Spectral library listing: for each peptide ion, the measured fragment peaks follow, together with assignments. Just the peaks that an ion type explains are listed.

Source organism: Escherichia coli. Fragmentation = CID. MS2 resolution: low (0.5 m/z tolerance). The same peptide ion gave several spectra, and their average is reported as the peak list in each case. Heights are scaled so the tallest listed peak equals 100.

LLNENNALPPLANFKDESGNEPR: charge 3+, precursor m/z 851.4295
{647.10, 2} y11++
{681.30, 2} b6-NH3+
{682.40, 4} y12++
{776.30, 6} y21+++
{787.60, 4} y14++
{836.10, 100} y15++
{865.30, 6} b8-NH3+
{866.40, 3} b8-NH3+ isotope
{882.40, 4} b8+
{892.60, 21} y16++
{928.20, 12} y17++
{985.10, 7} y18++
{1042.20, 10} y19++
{1106.60, 4} y20++
{1163.70, 6} y21++
Reliability: confident, 99%

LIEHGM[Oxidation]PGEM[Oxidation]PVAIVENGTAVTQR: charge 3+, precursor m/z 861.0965
{404.30, 28} y3+
{503.30, 22} y4+
{564.30, 8} b10++
{574.30, 23} y5+
{662.50, 24} b12++
{675.50, 18} y6+
{697.70, 59} b13++
{728.10, 14} y14++
{732.40, 33} y7+
{733.50, 11} y7+ isotope
{754.60, 100} b14++
{804.10, 59} b15++
{829.40, 25} y8-NH3+
{830.60, 10} y8-NH3+ isotope
{833.40, 11} b8-H2O+
{925.80, 21} b17++
{943.30, 14} y18++
{953.90, 18} b18++
{958.50, 17} y9-NH3+
{975.50, 60} y9+
{976.60, 30} y9+ isotope
{980.60, 10} b9+
{1031.20, 21} b20-H2O++
{1040.20, 58} b20++
{1074.60, 39} y10+
{1075.60, 31} y10+ isotope
{1089.80, 82} b21++
{1127.40, 26} b10+
{1128.50, 14} b10+ isotope
{1140.20, 11} b22++
{1187.70, 12} y11+
{1188.70, 9} y11+ isotope
{1241.70, 9} y12-NH3+
{1258.70, 13} y12+
Reliability: confident, 99%

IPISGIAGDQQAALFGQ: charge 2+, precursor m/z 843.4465
{324.10, 4} b3+
{333.00, 4} y3-H2O+
{351.20, 22} y3+
{464.30, 24} y4+
{535.20, 10} y5+
{581.10, 19} b6+
{606.20, 6} y6+
{652.20, 10} b7+
{734.20, 7} y7+
{824.30, 10} b9+
{952.50, 8} b10+
{977.40, 6} y9+
{1034.30, 18} y10+
{1080.40, 13} b11+
{1081.40, 4} b11+ isotope
{1088.40, 5} y11-NH3+
{1105.30, 25} y11+
{1106.30, 12} y11+ isotope
{1151.20, 19} b12+
{1152.00, 17} b12+ isotope
{1204.60, 7} b13-H2O+
{1222.40, 64} b13+
{1335.50, 100} b14+
{1336.70, 49} b14+ isotope
{1362.50, 14} y14+
{1482.80, 36} b15+
{1539.70, 19} b16+
{1540.60, 8} b16+ isotope
Reliability: confident, 99%

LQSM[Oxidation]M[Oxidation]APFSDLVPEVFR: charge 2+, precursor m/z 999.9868
{421.30, 4} y3+
{630.40, 4} y5-NH3+
{647.30, 100} y5+
{648.30, 32} y5+ isotope
{653.50, 3} y11++
{676.40, 4} b6-H2O+
{694.30, 2} b6+
{746.50, 10} y6+
{747.50, 4} y6+ isotope
{859.50, 6} y7+
{860.60, 3} y7+ isotope
{938.50, 3} b8+
{974.60, 4} y8+
{1061.50, 8} y9+
{1062.60, 5} y9+ isotope
{1140.40, 2} b10+
{1235.40, 2} b11-H2O+
{1253.50, 4} b11+
{1254.50, 3} b11+ isotope
{1288.60, 6} y11-NH3+
{1289.60, 5} y11-NH3+ isotope
{1305.50, 32} y11+
{1306.60, 24} y11+ isotope
{1334.50, 10} b12-H2O+
{1352.50, 36} b12+
{1353.50, 24} b12+ isotope
{1376.60, 5} y12+
{1377.60, 5} y12+ isotope
{1523.70, 2} y13+
{1524.60, 2} y13+ isotope
{1677.70, 2} b15+
{1678.70, 3} b15+ isotope
Reliability: confident, 99%

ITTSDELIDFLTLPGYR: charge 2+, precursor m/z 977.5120
{492.20, 100} y4+
{493.30, 24} y4+ isotope
{605.30, 36} y5+
{606.40, 8} y5+ isotope
{706.30, 26} y6+
{707.30, 11} y6+ isotope
{819.40, 8} y7+
{820.50, 5} y7+ isotope
{855.40, 3} b8-H2O+
{856.30, 2} b8-H2O+ isotope
{966.60, 3} y8+
{1081.50, 14} y9+
{1082.50, 8} y9+ isotope
{1117.40, 4} b10-H2O+
{1135.50, 4} b10+
{1136.40, 2} b10+ isotope
{1194.50, 6} y10+
{1248.50, 8} b11+
{1307.70, 3} y11+
{1308.80, 1} y11+ isotope
{1349.60, 14} b12+
{1350.50, 9} b12+ isotope
{1462.50, 30} b13+
{1463.50, 25} b13+ isotope
Reliability: confident, 99%

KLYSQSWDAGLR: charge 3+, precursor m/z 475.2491
{242.20, 5} b2+
{345.30, 36} y3+
{354.30, 7} b6++
{359.40, 9} y6++
{403.00, 13} y7++
{405.30, 15} b3+
{416.30, 47} y4+
{417.20, 5} y4+ isotope
{438.40, 36} b7-H2O++
{447.40, 62} b7++
{531.30, 100} y5+
{532.20, 28} y5+ isotope
{689.40, 4} b6-H2O+
{717.40, 11} y6+
{804.40, 8} y7+
Reliability: confident, 99%